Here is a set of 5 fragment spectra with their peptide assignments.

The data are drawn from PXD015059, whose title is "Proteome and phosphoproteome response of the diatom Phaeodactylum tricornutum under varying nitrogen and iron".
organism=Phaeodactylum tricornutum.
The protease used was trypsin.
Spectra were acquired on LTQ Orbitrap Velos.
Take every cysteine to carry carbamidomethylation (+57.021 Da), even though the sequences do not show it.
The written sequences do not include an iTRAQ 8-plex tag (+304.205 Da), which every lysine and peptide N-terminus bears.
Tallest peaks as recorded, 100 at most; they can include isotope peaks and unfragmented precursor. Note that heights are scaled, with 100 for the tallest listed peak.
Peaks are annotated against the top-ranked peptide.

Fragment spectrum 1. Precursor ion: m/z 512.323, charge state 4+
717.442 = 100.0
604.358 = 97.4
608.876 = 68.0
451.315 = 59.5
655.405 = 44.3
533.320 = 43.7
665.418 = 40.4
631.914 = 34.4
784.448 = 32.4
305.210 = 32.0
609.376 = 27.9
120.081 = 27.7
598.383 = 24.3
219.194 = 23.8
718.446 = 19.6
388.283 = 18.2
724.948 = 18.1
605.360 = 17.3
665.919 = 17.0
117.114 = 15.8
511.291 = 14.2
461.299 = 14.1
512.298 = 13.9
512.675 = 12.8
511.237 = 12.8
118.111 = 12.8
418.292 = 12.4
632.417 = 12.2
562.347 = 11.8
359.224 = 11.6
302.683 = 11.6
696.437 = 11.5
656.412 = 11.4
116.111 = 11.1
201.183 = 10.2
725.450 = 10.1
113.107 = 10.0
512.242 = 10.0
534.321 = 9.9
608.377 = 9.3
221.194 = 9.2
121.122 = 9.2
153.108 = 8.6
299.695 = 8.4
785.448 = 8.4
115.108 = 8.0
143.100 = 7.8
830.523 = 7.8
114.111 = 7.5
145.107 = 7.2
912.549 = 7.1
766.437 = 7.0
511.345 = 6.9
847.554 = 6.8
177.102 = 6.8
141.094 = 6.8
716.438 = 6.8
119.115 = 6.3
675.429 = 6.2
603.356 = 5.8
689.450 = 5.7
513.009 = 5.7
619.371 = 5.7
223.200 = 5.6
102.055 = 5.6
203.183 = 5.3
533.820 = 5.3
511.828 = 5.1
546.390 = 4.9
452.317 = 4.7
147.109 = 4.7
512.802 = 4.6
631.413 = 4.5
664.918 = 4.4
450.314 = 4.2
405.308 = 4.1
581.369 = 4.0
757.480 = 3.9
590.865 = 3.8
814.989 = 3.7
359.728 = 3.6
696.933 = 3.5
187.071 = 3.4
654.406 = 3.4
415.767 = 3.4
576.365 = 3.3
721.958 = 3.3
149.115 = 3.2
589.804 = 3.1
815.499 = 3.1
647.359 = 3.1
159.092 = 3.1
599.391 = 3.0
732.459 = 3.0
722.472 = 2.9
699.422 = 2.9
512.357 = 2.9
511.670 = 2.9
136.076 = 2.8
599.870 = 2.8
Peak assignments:
- y1, 451.315
- y2, 598.383
- y2^2, 299.695
- y3, 655.405
- y4, 784.448
- y5^2, 608.876
- y6^2, 665.418
- y7^2, 721.958
- y8^2, 757.480
- y9^2, 814.989
- b1, 418.292
- b2, 533.320
- b3, 604.358
- b4, 717.442
- b5, 830.523
- b6^2, 631.914
- b7^2, 696.437
- b8^2, 724.948
- y4-H2O, 766.437
- y5-H2O^2, 599.870
- b8-NH3^2, 716.438
- a3, 576.365
- a4, 689.450
- int. DA, 187.071
- int. LK, 546.390
- int. KE, 562.347
- int. KEG, 619.371
- int. LKE, 675.429
- imm(E), 102.055
- cleaved tag, 305.210
- tag reporter, 113.107
- tag reporter, 114.111
- tag reporter, 115.108
- tag reporter, 116.111
- tag reporter, 117.114
- tag reporter, 118.111
- tag reporter, 119.115
- tag reporter, 121.122
- y1 isotope, 452.317
- b2 isotope, 534.321
- y2 isotope, 599.391
- b3 isotope, 605.360
- y5^2 isotope, 609.376
- b6^2 isotope, 632.417
- y3 isotope, 656.412
- y6^2 isotope, 665.919
- b7^2 isotope, 696.933
- b4 isotope, 718.446
- b8^2 isotope, 725.450
- y4 isotope, 785.448
Possible sequences:
  LDALLKEGFK - confident, 99%

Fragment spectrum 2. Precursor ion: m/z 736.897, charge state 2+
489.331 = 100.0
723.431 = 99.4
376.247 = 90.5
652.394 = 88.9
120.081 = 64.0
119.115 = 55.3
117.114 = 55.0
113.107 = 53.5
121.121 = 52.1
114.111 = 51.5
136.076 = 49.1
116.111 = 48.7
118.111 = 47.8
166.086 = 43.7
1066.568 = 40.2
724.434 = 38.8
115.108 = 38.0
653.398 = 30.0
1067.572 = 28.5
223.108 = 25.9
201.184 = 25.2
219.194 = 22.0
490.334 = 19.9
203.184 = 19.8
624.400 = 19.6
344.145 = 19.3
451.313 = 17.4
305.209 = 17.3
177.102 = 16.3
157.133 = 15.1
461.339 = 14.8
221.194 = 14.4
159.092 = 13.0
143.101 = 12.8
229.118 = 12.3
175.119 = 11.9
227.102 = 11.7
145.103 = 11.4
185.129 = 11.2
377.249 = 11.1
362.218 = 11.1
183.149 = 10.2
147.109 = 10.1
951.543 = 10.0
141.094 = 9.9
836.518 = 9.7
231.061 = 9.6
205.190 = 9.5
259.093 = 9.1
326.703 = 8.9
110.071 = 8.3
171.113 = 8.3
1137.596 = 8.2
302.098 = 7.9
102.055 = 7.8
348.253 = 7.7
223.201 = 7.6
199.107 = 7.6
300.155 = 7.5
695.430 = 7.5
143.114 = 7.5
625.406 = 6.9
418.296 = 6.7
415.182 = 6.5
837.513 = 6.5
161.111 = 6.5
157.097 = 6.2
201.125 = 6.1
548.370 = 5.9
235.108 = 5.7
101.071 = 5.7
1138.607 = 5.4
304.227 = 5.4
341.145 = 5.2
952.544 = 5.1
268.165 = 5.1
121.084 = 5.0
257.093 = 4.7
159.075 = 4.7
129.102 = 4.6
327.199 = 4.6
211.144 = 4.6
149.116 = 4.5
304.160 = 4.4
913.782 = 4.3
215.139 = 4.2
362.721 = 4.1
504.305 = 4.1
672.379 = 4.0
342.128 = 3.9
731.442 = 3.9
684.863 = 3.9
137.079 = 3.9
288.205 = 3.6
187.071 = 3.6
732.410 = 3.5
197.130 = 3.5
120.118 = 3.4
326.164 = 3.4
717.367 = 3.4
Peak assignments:
- y1, 166.086
- y2, 223.108
- b1, 376.247
- b2, 489.331
- b3, 652.394
- b4, 723.431
- b5, 836.518
- b6, 951.543
- b7, 1066.568
- b8, 1137.596
- a1, 348.253
- a2, 461.339
- a3, 624.400
- int. AL-CO, 157.133
- int. DA-CO, 159.075
- int. LG, 171.113
- int. AL, 185.129
- int. DA, 187.071
- int. LD, 229.118
- int. DD, 231.061
- int. YA, 235.108
- int. ALD, 300.155
- int. DDA, 302.098
- int. LDD, 344.145
- int. ALDD, 415.182
- imm(Y), 136.076
- cleaved tag, 305.209
- tag reporter, 113.107
- tag reporter, 114.111
- tag reporter, 115.108
- tag reporter, 116.111
- tag reporter, 117.114
- tag reporter, 118.111
- tag reporter, 119.115
- tag reporter, 120.118
- tag reporter, 121.121
- imm(Y) isotope, 137.079
- b1 isotope, 377.249
- b2 isotope, 490.334
- a3 isotope, 625.406
- b3 isotope, 653.398
- b4 isotope, 724.434
- b6 isotope, 952.544
- b7 isotope, 1067.572
- b8 isotope, 1138.607
Possible sequences:
  ALYALDDALGF - confident, 99%

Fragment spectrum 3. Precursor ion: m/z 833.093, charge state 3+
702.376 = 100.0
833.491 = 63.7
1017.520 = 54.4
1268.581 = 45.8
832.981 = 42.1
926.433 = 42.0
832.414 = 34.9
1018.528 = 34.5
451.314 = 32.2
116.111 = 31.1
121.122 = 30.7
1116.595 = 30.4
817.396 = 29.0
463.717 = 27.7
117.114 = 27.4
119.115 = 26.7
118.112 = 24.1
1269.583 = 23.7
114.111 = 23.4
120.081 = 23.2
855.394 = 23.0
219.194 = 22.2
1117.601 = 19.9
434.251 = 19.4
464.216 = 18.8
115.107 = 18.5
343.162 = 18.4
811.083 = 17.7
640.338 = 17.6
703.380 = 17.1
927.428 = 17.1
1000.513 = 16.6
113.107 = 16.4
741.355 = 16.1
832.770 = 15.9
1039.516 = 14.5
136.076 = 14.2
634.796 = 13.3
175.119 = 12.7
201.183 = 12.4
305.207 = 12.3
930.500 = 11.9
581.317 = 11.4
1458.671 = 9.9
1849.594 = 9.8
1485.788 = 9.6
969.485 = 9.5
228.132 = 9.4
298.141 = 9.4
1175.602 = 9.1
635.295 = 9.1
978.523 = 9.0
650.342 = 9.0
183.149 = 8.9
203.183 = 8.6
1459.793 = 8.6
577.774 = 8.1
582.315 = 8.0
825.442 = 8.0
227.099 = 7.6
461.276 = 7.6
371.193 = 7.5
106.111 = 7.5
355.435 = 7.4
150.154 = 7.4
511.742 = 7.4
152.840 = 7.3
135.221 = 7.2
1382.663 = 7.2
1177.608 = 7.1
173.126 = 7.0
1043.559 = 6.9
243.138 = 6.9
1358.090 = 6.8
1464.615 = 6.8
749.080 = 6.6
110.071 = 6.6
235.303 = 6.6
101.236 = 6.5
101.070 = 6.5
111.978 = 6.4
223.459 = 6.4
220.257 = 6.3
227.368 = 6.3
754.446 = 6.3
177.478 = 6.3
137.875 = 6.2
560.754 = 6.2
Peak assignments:
- y1, 175.119
- y6, 702.376
- y7, 817.396
- y8, 930.500
- y9, 1017.520
- y10, 1116.595
- b1, 434.251
- b2, 581.317
- b3, 741.355
- b4, 855.394
- b5, 926.433
- b6, 1039.516
- b8, 1268.581
- y9-NH3, 1000.513
- int. LN, 228.132
- int. LND, 343.162
- tag reporter, 113.107
- tag reporter, 114.111
- tag reporter, 115.107
- tag reporter, 116.111
- tag reporter, 117.114
- tag reporter, 118.112
- tag reporter, 119.115
- tag reporter, 121.122
- b2 isotope, 582.315
- y6 isotope, 703.380
- b5 isotope, 927.428
- y9 isotope, 1018.528
- y10 isotope, 1117.601
- b8 isotope, 1269.583
Possible sequences:
  EFCNALNDLVSLDPVTETR - confident, 99%

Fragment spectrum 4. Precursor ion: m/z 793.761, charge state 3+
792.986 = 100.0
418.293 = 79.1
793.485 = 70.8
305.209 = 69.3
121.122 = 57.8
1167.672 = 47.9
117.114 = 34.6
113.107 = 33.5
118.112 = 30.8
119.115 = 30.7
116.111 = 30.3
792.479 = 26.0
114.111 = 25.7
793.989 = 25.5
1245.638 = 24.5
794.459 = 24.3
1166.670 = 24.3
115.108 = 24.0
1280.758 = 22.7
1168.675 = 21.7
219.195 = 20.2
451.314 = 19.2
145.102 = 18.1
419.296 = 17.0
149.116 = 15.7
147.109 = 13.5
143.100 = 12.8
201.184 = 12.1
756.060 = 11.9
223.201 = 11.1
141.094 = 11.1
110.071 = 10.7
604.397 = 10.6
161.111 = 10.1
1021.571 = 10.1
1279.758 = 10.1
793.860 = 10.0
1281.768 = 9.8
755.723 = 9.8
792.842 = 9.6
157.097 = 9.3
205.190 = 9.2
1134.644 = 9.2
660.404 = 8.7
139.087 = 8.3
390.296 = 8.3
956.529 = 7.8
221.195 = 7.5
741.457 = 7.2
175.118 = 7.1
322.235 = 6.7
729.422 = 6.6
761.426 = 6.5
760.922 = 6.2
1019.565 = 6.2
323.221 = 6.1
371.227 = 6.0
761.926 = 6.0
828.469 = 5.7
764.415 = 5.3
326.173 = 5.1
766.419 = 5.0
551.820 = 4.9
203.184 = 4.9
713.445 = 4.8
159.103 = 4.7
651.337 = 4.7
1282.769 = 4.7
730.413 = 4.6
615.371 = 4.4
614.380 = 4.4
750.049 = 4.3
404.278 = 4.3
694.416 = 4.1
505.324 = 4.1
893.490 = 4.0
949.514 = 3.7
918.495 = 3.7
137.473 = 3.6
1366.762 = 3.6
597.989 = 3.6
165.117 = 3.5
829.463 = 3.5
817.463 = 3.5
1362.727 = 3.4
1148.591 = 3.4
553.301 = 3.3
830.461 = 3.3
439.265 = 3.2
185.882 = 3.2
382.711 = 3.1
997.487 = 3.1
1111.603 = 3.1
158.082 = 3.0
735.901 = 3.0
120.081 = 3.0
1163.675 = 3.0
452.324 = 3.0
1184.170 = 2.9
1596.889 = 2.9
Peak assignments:
- y1, 175.118
- y6, 730.413
- y7, 817.463
- y8, 918.495
- y9, 1019.565
- y10, 1148.591
- y11, 1245.638
- b3, 651.337
- b4, 764.415
- b7, 1021.571
- b8, 1134.644
- cleaved tag, 305.209
- tag reporter, 113.107
- tag reporter, 114.111
- tag reporter, 115.108
- tag reporter, 116.111
- tag reporter, 117.114
- tag reporter, 118.112
- tag reporter, 119.115
- tag reporter, 121.122
Possible sequences:
  M(+15.99)AQIISGIPETTSLQTVNR - probable, 90%

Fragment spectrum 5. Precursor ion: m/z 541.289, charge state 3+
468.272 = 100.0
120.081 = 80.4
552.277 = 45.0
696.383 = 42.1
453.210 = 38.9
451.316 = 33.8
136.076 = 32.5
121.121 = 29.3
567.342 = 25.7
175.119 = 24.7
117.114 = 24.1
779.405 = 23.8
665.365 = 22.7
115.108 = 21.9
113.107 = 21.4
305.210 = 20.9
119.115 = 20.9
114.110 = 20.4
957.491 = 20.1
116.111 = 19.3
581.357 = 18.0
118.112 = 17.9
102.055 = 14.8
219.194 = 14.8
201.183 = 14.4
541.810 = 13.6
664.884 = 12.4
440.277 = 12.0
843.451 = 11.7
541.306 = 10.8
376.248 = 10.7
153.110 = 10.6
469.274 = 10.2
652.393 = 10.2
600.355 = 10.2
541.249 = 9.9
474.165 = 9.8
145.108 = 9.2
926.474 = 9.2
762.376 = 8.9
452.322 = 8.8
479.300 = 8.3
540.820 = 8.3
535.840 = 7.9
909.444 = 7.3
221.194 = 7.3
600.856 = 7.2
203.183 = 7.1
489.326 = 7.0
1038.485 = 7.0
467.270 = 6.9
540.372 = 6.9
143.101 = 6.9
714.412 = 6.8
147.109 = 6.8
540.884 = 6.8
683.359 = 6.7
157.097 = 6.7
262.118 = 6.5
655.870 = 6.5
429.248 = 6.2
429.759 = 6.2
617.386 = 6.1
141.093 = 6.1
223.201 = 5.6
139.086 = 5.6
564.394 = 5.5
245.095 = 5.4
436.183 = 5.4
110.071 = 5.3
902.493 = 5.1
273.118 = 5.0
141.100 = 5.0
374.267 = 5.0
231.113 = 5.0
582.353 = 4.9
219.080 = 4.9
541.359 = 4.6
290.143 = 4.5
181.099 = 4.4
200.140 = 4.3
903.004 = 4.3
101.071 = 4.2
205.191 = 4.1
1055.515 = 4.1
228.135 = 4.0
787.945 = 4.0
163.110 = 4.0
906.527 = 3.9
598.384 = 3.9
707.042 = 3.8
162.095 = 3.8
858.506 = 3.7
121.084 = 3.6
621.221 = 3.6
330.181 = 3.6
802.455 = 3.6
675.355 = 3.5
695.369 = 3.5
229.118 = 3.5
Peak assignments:
- y1, 175.119
- y2, 290.143
- y3, 453.210
- y4, 552.277
- y5, 665.365
- y6, 779.405
- y7, 926.474
- y8, 1055.515
- b1, 468.272
- b2, 567.342
- b3, 696.383
- b4, 843.451
- b5, 957.491
- y2-NH3, 273.118
- y3-NH3, 436.183
- y6-NH3, 762.376
- y7-NH3, 909.444
- y8-NH3, 1038.485
- a1, 440.277
- int. NL-CO, 200.140
- int. NL, 228.135
- int. VE, 229.118
- int. FN, 262.118
- imm(E), 102.055
- imm(Y), 136.076
- cleaved tag, 305.210
- tag reporter, 113.107
- tag reporter, 114.110
- tag reporter, 115.108
- tag reporter, 116.111
- tag reporter, 117.114
- tag reporter, 118.112
- tag reporter, 119.115
- tag reporter, 121.121
- b1 isotope, 469.274
Possible sequences:
  YVEFNLVYDR - confident, 99%